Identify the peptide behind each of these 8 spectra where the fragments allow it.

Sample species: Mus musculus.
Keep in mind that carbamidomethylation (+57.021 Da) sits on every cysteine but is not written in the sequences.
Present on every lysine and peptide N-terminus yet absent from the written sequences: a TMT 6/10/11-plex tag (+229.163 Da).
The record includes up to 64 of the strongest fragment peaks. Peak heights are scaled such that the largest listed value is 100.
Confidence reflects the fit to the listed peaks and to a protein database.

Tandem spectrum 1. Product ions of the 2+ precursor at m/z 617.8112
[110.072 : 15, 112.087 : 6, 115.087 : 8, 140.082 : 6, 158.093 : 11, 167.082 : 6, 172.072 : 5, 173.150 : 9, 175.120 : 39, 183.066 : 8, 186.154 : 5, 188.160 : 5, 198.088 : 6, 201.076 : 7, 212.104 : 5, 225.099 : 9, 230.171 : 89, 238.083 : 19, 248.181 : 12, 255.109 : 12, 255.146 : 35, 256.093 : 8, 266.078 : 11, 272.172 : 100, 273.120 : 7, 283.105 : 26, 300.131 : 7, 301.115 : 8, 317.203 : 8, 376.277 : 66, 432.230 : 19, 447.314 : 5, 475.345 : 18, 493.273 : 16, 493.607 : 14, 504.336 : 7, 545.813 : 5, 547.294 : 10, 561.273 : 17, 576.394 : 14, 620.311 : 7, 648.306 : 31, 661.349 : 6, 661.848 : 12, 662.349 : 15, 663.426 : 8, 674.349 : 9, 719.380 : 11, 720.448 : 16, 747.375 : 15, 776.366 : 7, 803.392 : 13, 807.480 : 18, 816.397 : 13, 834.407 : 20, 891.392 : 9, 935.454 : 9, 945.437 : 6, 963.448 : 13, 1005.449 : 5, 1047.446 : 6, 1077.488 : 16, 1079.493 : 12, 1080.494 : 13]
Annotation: 175.120 is y1; 272.172 is y2; 674.349 is y6; 803.392 is y7; 317.203 is b1; 432.230 is b2; 561.273 is b3; 648.306 is b4; 747.375 is b5; 834.407 is b6; 963.448 is b7; 158.093 is y1-17; 255.146 is y2-17; 816.397 is b6-18; 945.437 is b7-18; 620.311 is a4; 719.380 is a5; 935.454 is a7; 112.087 is R-17 immonium; 230.171 is whole tag
Sequences that fit:
- SN[Deamidated]ESVSEPR | 0.99
Molecular formula: C47[13C]4H84N13[15N]O21
Calculated mass: 1233.6040 Da
Intensity explained: 48%
Backbone bonds with an ion: 8 of 8
Observed mass: 1233.608 Da
Residues whose order the peaks leave open: none

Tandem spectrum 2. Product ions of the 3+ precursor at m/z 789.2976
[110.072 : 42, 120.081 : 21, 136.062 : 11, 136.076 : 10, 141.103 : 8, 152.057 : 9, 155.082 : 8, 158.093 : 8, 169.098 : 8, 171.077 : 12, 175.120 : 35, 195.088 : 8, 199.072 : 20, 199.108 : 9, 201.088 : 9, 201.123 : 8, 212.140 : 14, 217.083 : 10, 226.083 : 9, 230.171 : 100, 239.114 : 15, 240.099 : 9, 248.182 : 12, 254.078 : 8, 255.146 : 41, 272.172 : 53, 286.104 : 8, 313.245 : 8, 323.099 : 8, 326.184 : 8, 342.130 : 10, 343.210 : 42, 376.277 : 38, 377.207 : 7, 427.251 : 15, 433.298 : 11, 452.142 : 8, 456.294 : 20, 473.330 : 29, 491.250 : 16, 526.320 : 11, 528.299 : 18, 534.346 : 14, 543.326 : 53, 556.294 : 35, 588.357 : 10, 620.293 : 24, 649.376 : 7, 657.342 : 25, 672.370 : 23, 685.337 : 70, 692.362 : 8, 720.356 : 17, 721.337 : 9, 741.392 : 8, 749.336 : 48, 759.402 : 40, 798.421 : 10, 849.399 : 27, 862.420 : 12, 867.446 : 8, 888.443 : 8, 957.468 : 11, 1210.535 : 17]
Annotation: 175.120 is y1; 272.172 is y2; 343.210 is y3; 456.294 is y4; 543.326 is y5; 672.370 is y6; 759.402 is y7; 888.443 is y8; 377.207 is b1; 491.250 is b2; 620.293 is b3; 749.336 is b4; 862.420 is b5; 158.093 is y1-17; 255.146 is y2-17; 326.184 is y3-17; 741.392 is y7-18; 957.468 is y9-98; 427.251 is b2-64; 556.294 is b3-64; 685.337 is b4-64; 798.421 is b5-64; 721.337 is a4; 230.171 is whole tag
Sequences that fit:
- M[Oxidation]NEEIS[Phospho]S[Phospho]DS[Phospho]ESESLAPR | 0.98
Molecular formula: C82[13C]4H144N22[15N]O46P3S
Calculated mass: 2364.8674 Da
Intensity explained: 56%
Backbone bonds with an ion: 13 of 16
Observed mass: 2364.871 Da
Residues whose order the peaks leave open: S6-S9

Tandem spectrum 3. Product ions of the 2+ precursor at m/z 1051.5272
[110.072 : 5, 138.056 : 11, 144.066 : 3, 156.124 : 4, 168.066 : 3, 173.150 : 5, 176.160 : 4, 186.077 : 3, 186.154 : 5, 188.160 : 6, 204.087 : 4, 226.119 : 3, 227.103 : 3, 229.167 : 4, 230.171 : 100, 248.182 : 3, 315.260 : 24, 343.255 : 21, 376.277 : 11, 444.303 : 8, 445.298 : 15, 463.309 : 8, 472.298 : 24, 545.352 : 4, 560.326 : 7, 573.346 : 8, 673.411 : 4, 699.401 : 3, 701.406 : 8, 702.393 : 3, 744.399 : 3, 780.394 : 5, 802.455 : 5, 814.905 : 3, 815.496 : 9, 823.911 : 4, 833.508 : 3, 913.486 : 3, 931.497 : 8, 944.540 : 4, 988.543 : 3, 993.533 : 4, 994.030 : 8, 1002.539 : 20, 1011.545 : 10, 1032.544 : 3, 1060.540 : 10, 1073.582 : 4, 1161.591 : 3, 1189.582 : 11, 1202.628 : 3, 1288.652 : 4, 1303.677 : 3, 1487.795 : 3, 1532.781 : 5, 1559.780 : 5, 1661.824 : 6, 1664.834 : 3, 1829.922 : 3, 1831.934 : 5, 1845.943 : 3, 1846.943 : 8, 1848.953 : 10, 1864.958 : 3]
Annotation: 376.277 is y1; 343.255 is b1; 472.298 is b2; 573.346 is b3; 701.406 is b4; 802.455 is b5; 931.497 is b6; 1060.540 is b7; 1189.582 is b8; 1288.652 is b9; 1559.780 is b11; 780.394 is b11^2; 445.298 is y2-98; 560.326 is y3-98; 815.496 is y5-98; 944.540 is y6-98; 1073.582 is y7-98; 1202.628 is y8-98; 1303.677 is y9-98; 1532.781 is y11-98; 1661.824 is y12-98; 814.905 is b12-98^2; 315.260 is a1; 444.303 is a2; 545.352 is a3; 673.411 is a4; 1032.544 is a7; 1161.591 is a8; 1002.539 is parent-98^2; 230.171 is whole tag
Sequences that fit:
- IETQTQ[Deamidated]EEVRDS[Phospho]K | 0.99
Molecular formula: C79[13C]8H147N20[15N]2O35P
Calculated mass: 2101.0346 Da
Intensity explained: 69%
Backbone bonds with an ion: 11 of 12
Observed mass: 2101.040 Da
Residues whose order the peaks leave open: R10-D11

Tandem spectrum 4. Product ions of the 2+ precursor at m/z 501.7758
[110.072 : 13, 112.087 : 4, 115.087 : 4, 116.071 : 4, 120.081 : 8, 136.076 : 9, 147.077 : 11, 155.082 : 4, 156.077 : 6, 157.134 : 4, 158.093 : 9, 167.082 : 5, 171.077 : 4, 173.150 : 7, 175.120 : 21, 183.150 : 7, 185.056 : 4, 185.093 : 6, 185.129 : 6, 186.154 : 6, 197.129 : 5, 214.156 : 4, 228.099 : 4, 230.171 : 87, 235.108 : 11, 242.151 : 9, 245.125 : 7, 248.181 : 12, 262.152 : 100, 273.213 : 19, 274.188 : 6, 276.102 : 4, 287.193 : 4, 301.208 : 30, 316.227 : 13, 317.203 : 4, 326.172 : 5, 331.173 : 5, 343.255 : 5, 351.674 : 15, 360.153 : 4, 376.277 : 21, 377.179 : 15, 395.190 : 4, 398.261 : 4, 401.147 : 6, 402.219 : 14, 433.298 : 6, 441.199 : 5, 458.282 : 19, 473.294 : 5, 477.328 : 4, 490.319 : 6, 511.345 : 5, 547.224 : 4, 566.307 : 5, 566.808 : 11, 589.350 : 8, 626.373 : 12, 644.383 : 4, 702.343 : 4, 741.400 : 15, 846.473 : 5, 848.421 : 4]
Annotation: 175.120 is y1; 262.152 is y2; 377.179 is y3; 287.193 is b1; 626.373 is b4; 741.400 is b5; 158.093 is y1-17; 245.125 is y2-17; 360.153 is y3-17; 112.087 is R-17 immonium; 230.171 is whole tag
Sequences that fit:
- GLPEDSR | 0.50
- ALN[Deamidated]PDSR | 0.20
- ALPN[Deamidated]DSR | 0.05
- anything else | 0.25
Observed mass: 1001.537 Da

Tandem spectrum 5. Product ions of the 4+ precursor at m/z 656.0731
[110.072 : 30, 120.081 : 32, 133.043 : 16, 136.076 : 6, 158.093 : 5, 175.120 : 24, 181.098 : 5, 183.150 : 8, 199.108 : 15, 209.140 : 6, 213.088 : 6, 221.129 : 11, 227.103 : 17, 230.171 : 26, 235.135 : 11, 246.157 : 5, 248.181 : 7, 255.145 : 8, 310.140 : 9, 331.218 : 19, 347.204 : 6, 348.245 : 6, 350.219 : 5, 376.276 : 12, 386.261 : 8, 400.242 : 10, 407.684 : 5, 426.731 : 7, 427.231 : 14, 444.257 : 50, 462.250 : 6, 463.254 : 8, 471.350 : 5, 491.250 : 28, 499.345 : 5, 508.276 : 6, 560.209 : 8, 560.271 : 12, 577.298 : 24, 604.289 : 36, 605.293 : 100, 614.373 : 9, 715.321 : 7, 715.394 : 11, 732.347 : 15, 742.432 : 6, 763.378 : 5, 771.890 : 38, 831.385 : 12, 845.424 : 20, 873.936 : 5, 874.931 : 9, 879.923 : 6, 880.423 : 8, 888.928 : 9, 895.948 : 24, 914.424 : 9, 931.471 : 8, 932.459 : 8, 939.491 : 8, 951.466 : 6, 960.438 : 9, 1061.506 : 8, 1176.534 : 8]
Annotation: 175.120 is y1; 246.157 is y2; 347.204 is y3; 444.257 is y4; 604.289 is y5; 732.347 is y6; 845.424 is y7; 1061.506 is y9; 771.890 is y13^2; 895.948 is y15^2; 331.218 is b1; 491.250 is b2; 605.293 is b3; 831.385 is b5; 888.928 is b13^2; 158.093 is y1-17; 427.231 is y4-17; 715.321 is y6-17; 763.378 is y13-17^2; 951.466 is y16-18^2; 914.424 is b6-18; 879.923 is b13-18^2; 463.254 is a2; 577.298 is a3; 181.098 is PT-18 internal; 199.108 is PT internal; 227.103 is PE internal; 120.081 is F immonium; 133.043 is C(cam) immonium; 230.171 is whole tag; 880.423 is b13-18^2 13C
Sequences that fit:
- TCNPETFPLRN[Deamidated]ESLQCPTAR | 0.99
Molecular formula: C107[13C]4H178N31[15N]O37S2
Calculated mass: 2620.2577 Da
Intensity explained: 68%
Backbone bonds with an ion: 13 of 19
Observed mass: 2620.263 Da
Residues whose order the peaks leave open: P4-E5, T6-F7, P8-N11, E12-S13

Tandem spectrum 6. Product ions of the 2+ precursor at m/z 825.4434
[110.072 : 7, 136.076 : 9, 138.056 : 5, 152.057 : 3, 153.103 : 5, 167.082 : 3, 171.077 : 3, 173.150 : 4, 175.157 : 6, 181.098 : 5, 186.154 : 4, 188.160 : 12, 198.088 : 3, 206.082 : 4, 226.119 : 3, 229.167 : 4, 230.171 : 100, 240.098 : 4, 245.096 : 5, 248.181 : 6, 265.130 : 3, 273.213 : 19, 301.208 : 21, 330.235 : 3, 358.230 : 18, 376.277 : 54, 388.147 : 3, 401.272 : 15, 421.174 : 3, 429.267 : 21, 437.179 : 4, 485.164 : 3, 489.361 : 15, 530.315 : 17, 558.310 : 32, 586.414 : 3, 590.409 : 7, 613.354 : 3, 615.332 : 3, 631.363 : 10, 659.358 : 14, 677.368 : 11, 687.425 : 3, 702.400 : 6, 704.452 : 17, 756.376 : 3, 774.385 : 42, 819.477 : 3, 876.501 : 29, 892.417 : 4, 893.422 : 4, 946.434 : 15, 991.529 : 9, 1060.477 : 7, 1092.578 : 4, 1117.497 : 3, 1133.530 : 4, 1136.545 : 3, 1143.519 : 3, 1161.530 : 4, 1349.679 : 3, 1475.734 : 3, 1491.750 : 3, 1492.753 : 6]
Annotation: 376.277 is y1; 489.361 is y2; 590.409 is y3; 704.452 is y4; 819.477 is y5; 876.501 is y6; 991.529 is y7; 1092.578 is y8; 1349.679 is y11; 301.208 is b1; 358.230 is b2; 429.267 is b3; 558.310 is b4; 659.358 is b5; 774.385 is b6; 946.434 is b8; 1060.477 is b9; 1161.530 is b10; 687.425 is y4-17; 756.376 is b6-18; 1143.519 is b10-18; 273.213 is a1; 330.235 is a2; 401.272 is a3; 530.315 is a4; 631.363 is a5; 1133.530 is a10; 388.147 is GN[Deamidated]NT internal; 230.171 is whole tag
Sequences that fit:
- AGAETN[Deamidated]GN[Deamidated]NTIK | 0.99
Molecular formula: C63[13C]8H118N16[15N]2O26
Calculated mass: 1648.8674 Da
Intensity explained: 76%
Backbone bonds with an ion: 11 of 11
Observed mass: 1648.872 Da
Residues whose order the peaks leave open: none

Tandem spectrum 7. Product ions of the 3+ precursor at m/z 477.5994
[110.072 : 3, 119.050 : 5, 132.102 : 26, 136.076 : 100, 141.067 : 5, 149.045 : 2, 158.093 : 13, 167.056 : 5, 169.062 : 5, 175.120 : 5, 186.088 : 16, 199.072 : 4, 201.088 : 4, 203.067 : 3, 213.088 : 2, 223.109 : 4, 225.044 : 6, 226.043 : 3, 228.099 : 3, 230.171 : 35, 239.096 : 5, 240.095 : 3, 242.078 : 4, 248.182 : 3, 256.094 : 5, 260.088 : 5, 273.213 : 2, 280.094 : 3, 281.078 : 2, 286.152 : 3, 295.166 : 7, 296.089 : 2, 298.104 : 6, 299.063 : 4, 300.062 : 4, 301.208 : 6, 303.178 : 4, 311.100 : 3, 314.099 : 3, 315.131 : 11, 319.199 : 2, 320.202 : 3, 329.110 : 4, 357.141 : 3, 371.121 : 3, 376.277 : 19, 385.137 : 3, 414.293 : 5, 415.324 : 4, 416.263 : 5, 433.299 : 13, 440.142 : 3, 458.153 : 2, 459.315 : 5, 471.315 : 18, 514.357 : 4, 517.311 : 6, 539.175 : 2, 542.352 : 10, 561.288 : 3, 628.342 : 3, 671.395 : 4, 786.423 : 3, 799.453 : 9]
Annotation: no ion series assigned
Sequences that fit: unidentified
Observed mass: 1429.776 Da

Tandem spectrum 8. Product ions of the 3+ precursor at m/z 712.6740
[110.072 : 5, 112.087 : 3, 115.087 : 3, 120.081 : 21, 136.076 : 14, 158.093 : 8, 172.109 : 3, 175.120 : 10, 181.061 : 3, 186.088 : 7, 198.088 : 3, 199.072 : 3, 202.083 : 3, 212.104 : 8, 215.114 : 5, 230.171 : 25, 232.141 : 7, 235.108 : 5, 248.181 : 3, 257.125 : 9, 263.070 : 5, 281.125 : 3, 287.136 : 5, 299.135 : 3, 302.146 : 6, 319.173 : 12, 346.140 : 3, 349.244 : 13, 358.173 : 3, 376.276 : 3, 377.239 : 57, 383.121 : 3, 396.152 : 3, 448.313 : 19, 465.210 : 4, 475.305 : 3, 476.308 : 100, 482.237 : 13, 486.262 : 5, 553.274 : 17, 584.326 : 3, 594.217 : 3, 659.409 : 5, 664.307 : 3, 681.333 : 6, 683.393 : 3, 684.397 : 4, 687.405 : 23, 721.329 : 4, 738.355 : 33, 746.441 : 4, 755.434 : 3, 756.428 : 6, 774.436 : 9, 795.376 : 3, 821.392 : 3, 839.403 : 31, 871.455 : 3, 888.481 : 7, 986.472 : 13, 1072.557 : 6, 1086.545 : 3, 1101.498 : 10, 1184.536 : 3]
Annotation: 175.120 is y1; 232.141 is y2; 319.173 is y3; 482.237 is y4; 553.274 is y5; 681.333 is y6; 738.355 is y7; 839.403 is y8; 986.472 is y9; 1101.498 is y10; 377.239 is b1; 476.308 is b2; 687.405 is b4; 774.436 is b5; 888.481 is b6; 158.093 is y1-17; 215.114 is y2-17; 302.146 is y3-17; 465.210 is y4-17; 664.307 is y6-17; 721.329 is y7-17; 821.392 is y8-18; 1184.536 is y11-64; 756.428 is b5-18; 871.455 is b6-17; 1086.545 is b8-64; 349.244 is a1; 448.313 is a2; 659.409 is a4; 746.441 is a5; 186.088 is GQ internal; 202.083 is NS internal; 212.104 is PN internal; 235.108 is AY internal; 257.125 is GQA internal; 263.070 is M[Oxidation]N[Deamidated] internal; 281.125 is PNS-18 internal; 287.136 is TGQ internal; 299.135 is PNS internal; 358.173 is TGQA internal; 112.087 is R-17 immonium; 120.081 is F immonium; 136.076 is Y immonium; 230.171 is whole tag
Sequences that fit:
- FVPNSNM[Oxidation]N[Deamidated]FTGQAYSGR | 0.99
Molecular formula: C90[13C]4H139N24[15N]O30S
Calculated mass: 2134.9945 Da
Intensity explained: 89%
Backbone bonds with an ion: 15 of 16
Observed mass: 2135.000 Da
Residues whose order the peaks leave open: P3-N4